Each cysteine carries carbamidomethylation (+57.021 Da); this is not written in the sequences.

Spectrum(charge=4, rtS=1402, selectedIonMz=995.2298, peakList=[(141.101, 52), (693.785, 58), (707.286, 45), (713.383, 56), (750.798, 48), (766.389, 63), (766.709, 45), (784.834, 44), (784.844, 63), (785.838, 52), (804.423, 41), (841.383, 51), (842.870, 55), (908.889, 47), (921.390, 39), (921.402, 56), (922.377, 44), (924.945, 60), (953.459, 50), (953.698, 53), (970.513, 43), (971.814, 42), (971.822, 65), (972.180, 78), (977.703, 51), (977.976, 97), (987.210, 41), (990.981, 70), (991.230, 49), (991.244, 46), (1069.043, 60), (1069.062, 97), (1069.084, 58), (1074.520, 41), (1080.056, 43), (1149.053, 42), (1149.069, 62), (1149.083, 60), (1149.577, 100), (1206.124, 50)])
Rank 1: APDAGGCLHADPDLGVLCPTGCQLQEALLQQERPIR with a sodium ion in place of a proton (+21.982 Da); the site is not settled
Posterior probability: 0.40
Peak annotations:
| m/z | ion |
|---|---|
| 141.101 | a2 |
| 766.389 | y19+++ |
| 784.844 | b16++ |
| 841.383 | b17++ |
| 921.402 | b18++ |
| 990.981 | p-NH3++++ |
| 991.230 | p-NH3++++ isotope |
| 1069.062 | y18++ |
| 1149.083 | y19++ |
| 1149.577 | y19++ isotope |

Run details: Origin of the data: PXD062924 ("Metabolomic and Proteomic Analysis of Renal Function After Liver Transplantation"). Source species: Homo sapiens. Serum from liver transplant recipients with normal or impaired kidney function after transplantation, plus one patient whose kidney function recovered, was profiled by untargeted metabolomics and proteomics at 2 and 5 weeks post-transplant. The runs deposited here are repeated iterative MS/MS acquisitions of a pooled, albumin and immunoglobulin depleted serum digest used for peptide identification. enzyme=trypsin. Tandem mass spectra were obtained by CID.